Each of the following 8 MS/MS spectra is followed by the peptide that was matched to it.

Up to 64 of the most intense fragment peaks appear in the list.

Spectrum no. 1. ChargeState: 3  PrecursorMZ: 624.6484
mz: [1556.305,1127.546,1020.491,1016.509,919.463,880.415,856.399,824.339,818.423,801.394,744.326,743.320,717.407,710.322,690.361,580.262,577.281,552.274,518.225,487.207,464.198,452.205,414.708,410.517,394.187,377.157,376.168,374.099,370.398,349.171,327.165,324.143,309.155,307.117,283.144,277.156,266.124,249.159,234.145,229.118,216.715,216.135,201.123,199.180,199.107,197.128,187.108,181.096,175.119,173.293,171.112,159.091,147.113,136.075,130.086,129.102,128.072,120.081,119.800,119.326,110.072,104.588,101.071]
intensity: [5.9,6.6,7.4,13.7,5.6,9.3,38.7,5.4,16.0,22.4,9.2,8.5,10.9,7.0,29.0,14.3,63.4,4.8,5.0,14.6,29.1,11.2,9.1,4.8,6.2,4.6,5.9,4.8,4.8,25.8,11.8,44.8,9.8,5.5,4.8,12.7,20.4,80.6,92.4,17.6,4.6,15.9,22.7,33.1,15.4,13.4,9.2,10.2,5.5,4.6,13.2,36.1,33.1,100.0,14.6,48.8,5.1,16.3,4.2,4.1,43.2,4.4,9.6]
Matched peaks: 147.113 y1; 234.145 y2; 349.171 y3; 464.198 y4; 577.281 y5; 690.361 y6; 818.423 y7; 919.463 y8; 1016.509 y9; 277.156 b2; 856.399 b6; 129.102 y1-H2O; 130.086 y1-NH3; 216.135 y2-H2O; 801.394 y7-NH3; 1127.546 y10-NH3; 249.159 a2; 171.112 int. PT-CO; 181.096 int. PT-H2O; 199.107 int. PT; 201.123 int. LD-CO; 229.118 int. LD; 266.124 int. HQ; 309.155 int. QPT-H2O; 324.143 int. WH; 327.165 int. QPT; 452.205 int. WHQ; 487.207 int. YWH; 580.262 int. WHQQ; 101.071 Q immonium; 110.072 H immonium; 136.075 Y immonium; 159.091 W immonium
Interpretation: IYWHQQPTQILDDSK
Confidence: firm
Precursor error: +1.1 ppm | Share of listed intensity explained: 80% | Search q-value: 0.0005 | Neutral mass: 1870.923 Da

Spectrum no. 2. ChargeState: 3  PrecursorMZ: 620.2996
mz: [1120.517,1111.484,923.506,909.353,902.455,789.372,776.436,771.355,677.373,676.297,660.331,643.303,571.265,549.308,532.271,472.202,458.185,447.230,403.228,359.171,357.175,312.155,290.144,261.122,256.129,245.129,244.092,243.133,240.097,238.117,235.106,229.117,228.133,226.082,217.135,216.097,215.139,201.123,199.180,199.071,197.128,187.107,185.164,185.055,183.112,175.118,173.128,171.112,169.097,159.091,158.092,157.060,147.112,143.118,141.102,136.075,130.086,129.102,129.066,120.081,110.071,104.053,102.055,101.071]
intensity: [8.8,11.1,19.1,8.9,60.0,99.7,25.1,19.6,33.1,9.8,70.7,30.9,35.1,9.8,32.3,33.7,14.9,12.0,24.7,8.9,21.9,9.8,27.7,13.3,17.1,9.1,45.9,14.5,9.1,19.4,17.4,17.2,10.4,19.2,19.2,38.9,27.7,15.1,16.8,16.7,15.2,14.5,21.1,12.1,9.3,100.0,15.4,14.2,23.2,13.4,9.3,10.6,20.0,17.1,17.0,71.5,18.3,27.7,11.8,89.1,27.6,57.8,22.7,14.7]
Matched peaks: 175.118 y1; 290.144 y2; 403.228 y3; 532.271 y4; 660.331 y5; 789.372 y6; 902.455 y7; 1120.517 y9; 244.092 b2; 357.175 b3; 472.202 b4; 571.265 b5; 158.092 y1-NH3; 643.303 y5-NH3; 771.355 y6-H2O; 226.082 b2-H2O; 216.097 a2; 141.102 int. PA-CO; 169.097 int. PA; 197.128 int. VP; 201.123 int. ID-CO; 215.139 int. EI-CO; 217.135 int. ML-CO; 229.117 int. ID; 238.117 int. PAS-H2O; 243.133 int. EI; 245.129 int. ML; 256.129 int. PAS; 312.155 int. DVP; 101.071 Q immonium; 102.055 E immonium; 104.053 M immonium
Interpretation: NEIDVPASMLEQEIDR
Confidence: firm
Precursor error: -0.5 ppm | Share of listed intensity explained: 61% | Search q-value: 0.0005 | Neutral mass: 1857.877 Da

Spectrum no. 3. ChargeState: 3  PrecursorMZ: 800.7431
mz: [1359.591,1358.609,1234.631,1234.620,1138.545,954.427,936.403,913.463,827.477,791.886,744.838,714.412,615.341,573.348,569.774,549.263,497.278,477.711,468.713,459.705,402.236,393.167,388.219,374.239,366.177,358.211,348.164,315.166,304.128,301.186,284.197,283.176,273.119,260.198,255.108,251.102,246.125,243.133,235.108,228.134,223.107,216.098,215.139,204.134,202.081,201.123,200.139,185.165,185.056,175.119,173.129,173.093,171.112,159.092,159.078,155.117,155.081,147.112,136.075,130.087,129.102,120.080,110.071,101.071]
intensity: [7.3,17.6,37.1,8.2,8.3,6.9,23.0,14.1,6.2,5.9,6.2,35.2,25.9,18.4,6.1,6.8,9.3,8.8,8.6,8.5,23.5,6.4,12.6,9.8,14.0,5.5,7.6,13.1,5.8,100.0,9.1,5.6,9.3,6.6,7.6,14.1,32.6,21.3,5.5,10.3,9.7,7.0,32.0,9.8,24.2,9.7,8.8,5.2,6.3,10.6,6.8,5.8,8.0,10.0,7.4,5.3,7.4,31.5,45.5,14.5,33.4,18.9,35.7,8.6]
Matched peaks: 147.112 y1; 204.134 y2; 301.186 y3; 402.236 y4; 615.341 y7; 714.412 y8; 273.119 b3; 954.427 b9; 477.711 b9++; 1138.545 b11; 569.774 b11++; 1358.609 b13; 129.102 y1-H2O; 130.087 y1-NH3; 283.176 y3-H2O; 255.108 b3-H2O; 936.403 b9-H2O; 468.713 b9-H2O++; 155.081 int. PG; 159.078 int. GT; 173.129 int. SI-CO; 200.139 int. NI-CO; 201.123 int. SI; 215.139 int. TL; 216.098 int. QS; 228.134 int. NI; 235.108 int. AY; 315.166 int. GGVT; 101.071 Q immonium; 110.071 H immonium; 136.075 Y immonium
Interpretation: NGTLHSEQSIAYGTNIVGGVTPGK
Confidence: good
Precursor error: -0.3 ppm | Share of listed intensity explained: 60% | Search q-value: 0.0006 | Neutral mass: 2399.207 Da

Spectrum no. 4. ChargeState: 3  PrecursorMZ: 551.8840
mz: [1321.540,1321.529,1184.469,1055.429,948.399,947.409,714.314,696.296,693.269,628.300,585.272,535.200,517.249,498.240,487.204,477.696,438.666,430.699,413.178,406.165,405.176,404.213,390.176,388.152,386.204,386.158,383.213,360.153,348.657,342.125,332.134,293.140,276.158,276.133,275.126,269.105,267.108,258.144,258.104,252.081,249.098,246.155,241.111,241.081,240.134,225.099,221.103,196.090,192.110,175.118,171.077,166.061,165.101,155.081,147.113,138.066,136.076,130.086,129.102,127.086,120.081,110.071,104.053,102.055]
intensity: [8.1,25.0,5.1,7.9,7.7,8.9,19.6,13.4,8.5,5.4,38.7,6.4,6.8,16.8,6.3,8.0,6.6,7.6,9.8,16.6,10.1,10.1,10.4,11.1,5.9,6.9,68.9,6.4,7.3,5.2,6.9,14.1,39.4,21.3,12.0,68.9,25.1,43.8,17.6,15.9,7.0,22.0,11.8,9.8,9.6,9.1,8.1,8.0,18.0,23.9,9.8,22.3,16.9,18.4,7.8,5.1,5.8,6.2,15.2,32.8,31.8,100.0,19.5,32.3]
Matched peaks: 175.118 y1; 246.155 y2; 383.213 y3; 192.110 y3++; 498.240 y4; 585.272 y5; 293.140 y5++; 714.314 y6; 693.269 y11++; 269.105 b2; 406.165 b3; 696.296 y6-H2O; 348.657 y6-H2O++; 413.178 y7-H2O++; 477.696 y8-H2O++; 1055.429 y9-CH4SO; 1184.469 y10-CH4SO; 1321.540 y11-CH4SO; 388.152 b3-H2O; 241.111 a2; 249.098 int. HE-H2O; 267.108 int. HE; 275.126 int. HH; 102.055 E immonium; 104.053 M immonium; 110.071 H immonium
Interpretation: MHHEM[Oxidation]EEESDHAR
Confidence: firm
Precursor error: -0.4 ppm | Share of listed intensity explained: 54% | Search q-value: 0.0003 | Neutral mass: 1652.630 Da

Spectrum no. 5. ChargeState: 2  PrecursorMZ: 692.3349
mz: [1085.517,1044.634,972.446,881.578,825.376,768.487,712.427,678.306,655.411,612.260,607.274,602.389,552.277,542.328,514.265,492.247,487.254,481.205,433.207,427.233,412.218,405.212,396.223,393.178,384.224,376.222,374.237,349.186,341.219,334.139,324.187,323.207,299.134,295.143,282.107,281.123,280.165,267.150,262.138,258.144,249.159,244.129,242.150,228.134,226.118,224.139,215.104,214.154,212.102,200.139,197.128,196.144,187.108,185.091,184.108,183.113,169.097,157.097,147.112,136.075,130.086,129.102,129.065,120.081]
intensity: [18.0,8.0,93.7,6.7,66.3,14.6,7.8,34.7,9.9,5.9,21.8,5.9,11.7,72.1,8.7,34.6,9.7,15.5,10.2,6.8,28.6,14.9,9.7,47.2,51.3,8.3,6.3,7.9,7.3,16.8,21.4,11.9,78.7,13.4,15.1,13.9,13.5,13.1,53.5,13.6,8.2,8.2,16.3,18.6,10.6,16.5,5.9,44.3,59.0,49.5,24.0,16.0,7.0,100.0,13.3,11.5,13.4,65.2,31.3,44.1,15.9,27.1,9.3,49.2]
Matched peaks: 147.112 y1; 262.138 y2; 393.178 y3; 492.247 y4; 607.274 y5; 678.306 y6; 825.376 y7; 972.446 y8; 185.091 b2; 299.134 b3; 412.218 b4; 129.102 y1-H2O; 130.086 y1-NH3; 244.129 y2-H2O; 281.123 b3-H2O; 282.107 b3-NH3; 157.097 a2; 384.224 a4; 184.108 int. PN-CO; 187.108 int. DV-CO; 200.139 int. NI-CO; 212.102 int. PN; 215.104 int. DV; 228.134 int. NI; 267.150 int. FF-CO; 295.143 int. FF; 334.139 int. FAD; 433.207 int. FADV; 481.205 int. FFAD; 120.081 F immonium
Interpretation: SPNIFFADVMDK
Confidence: firm
Precursor error: +0.9 ppm | Share of listed intensity explained: 67% | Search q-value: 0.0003 | Neutral mass: 1382.655 Da

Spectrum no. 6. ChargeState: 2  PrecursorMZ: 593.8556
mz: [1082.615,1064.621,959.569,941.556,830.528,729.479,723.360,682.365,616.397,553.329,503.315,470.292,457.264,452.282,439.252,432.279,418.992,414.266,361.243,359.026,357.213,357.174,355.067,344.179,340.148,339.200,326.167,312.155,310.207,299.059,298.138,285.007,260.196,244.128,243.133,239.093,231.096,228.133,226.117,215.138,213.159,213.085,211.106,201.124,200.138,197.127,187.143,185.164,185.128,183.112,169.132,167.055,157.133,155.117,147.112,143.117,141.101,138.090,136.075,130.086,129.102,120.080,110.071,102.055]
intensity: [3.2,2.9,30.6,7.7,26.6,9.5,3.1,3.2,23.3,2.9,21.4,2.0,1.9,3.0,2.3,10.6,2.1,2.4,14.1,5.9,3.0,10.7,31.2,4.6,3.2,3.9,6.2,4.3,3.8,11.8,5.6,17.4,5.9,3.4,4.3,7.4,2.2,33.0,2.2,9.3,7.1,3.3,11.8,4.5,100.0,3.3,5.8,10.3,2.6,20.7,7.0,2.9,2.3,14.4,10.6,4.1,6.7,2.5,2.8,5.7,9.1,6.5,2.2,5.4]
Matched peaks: 147.112 y1; 260.196 y2; 361.243 y3; 432.279 y4; 503.315 y5; 616.397 y6; 729.479 y7; 830.528 y8; 959.569 y9; 228.133 b2; 357.174 b3; 129.102 y1-H2O; 130.086 y1-NH3; 414.266 y4-H2O; 941.556 y9-H2O; 211.106 b2-NH3; 340.148 b3-NH3; 200.138 a2; 157.133 int. IA-CO; 185.128 int. IA; 187.143 int. TL-CO; 197.127 int. TL-H2O; 213.085 int. ET-H2O; 215.138 int. TL; 226.117 int. AAT-H2O; 231.096 int. ET; 243.133 int. LE; 244.128 int. AAT; 326.167 int. LET-H2O; 344.179 int. LET; 357.213 int. IAAT; 457.264 int. LETL; 102.055 E immonium
Interpretation: NLETLIAATLK
Confidence: firm
Precursor error: -0.2 ppm | Share of listed intensity explained: 66% | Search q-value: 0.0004 | Neutral mass: 1185.697 Da

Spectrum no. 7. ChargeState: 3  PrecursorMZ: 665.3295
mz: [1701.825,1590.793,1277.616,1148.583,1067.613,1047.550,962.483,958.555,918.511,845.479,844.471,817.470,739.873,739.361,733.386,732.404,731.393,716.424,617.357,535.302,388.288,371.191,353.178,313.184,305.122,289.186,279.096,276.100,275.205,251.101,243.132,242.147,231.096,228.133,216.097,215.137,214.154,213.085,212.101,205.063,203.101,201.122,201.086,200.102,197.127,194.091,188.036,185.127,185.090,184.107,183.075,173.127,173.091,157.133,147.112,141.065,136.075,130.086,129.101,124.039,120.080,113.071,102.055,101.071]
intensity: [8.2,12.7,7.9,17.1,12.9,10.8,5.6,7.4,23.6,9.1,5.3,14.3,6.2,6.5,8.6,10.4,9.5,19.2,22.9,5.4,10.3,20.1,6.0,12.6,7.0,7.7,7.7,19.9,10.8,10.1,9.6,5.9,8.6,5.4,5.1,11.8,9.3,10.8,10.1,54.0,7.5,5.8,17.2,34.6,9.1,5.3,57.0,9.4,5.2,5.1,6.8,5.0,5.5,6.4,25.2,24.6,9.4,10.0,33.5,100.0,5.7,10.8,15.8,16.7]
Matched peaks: 147.112 y1; 275.205 y2; 388.288 y3; 617.357 y5; 716.424 y6; 817.470 y7; 918.511 y8; 1047.550 y9; 739.361 y13++; 1590.793 y14; 205.063 b2; 276.100 b3; 129.101 y1-H2O; 130.086 y1-NH3; 1701.825 y15-NH3; 141.065 b2-CH4SO; 212.101 b3-CH4SO; 313.184 int. AQL; 101.071 Q immonium; 102.055 E immonium
Interpretation: GM[Oxidation]AQLAEETETTVNDIKK
Confidence: firm
Precursor error: -0.4 ppm | Share of listed intensity explained: 40% | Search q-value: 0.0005 | Neutral mass: 1992.967 Da

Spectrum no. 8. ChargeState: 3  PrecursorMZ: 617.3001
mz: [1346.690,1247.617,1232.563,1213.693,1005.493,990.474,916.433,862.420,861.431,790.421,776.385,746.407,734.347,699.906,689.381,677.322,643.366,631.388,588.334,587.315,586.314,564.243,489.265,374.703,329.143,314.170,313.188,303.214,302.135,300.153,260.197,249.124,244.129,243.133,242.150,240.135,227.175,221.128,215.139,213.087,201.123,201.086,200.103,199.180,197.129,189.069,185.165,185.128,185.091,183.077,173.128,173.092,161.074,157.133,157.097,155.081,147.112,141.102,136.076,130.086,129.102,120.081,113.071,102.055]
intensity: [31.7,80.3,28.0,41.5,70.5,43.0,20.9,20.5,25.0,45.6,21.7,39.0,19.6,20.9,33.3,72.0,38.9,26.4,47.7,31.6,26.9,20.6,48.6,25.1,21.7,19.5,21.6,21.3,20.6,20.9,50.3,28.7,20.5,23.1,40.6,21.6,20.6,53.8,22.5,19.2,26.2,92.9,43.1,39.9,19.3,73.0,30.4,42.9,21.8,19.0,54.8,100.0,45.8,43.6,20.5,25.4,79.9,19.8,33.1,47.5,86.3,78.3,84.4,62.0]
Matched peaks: 147.112 y1; 260.197 y2; 489.265 y4; 588.334 y5; 689.381 y6; 790.421 y7; 189.069 b2; 129.102 y1-H2O; 130.086 y1-NH3; 161.074 a2; 102.055 E immonium
Interpretation: GMAQLAEETETTVNDIK
Confidence: good
Precursor error: +0.5 ppm | Share of listed intensity explained: 25% | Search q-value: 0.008 | Neutral mass: 1848.878 Da

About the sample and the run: Peptides were produced with trypsin as the protease. The measurements were made on Q Exactive. Fragment peaks have been charge-reduced to 1+ wherever their charge could be determined.